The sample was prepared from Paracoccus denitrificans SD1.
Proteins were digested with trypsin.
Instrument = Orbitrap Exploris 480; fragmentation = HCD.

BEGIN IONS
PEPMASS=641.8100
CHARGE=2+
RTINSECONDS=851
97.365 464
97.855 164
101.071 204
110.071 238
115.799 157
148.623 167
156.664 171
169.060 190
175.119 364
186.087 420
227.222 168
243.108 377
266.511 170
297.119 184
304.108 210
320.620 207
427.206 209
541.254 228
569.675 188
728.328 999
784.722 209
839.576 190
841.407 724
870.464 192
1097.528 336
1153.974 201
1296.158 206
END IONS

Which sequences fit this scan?
GQGAQLSVDHDR, confident

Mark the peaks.
y6 = 728.328; y7 = 841.407; b2 = 186.087; b3 = 243.108; y1 = 175.119; y10 = 1097.528; immonium H = 110.071; y3 = 427.206; immonium Q = 101.071; b2-NH3 = 169.060; b4-NH3 = 297.119